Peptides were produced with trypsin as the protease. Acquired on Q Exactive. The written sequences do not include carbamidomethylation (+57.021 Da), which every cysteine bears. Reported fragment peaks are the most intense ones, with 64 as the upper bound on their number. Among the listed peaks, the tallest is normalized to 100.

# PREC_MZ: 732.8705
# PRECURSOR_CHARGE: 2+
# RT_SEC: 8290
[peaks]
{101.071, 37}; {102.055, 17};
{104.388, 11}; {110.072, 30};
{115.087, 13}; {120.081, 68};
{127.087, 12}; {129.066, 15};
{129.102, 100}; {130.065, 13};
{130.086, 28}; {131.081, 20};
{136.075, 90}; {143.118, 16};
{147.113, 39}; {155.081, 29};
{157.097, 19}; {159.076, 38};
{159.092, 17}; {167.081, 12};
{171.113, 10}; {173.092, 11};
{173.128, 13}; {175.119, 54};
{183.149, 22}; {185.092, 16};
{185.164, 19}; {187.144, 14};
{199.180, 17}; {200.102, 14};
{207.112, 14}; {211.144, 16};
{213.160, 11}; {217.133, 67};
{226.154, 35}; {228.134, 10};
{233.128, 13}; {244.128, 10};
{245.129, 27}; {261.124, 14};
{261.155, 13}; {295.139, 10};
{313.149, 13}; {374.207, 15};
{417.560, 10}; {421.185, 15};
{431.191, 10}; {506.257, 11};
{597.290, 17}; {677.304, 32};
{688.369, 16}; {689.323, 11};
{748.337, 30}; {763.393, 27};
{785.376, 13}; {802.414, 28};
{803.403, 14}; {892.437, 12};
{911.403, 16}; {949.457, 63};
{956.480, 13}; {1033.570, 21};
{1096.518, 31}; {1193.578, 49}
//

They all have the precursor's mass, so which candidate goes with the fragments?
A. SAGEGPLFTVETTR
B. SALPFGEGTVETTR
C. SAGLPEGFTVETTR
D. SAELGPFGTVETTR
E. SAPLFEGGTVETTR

Which one? B, SALPFGEGTVETTR.

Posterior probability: 99%
Peak labels:
- y(1), 175.119
- y(4), 506.257
- y(7), 763.393
- y(8), 892.437
- y(9), 949.457
- y(10), 1096.518
- y(11), 1193.578
- y(11)^2, 597.290
- b(2), 159.076
- a(2), 131.081
- PFGE internal, 431.191
- Imm-E, 102.055
- Imm-F, 120.081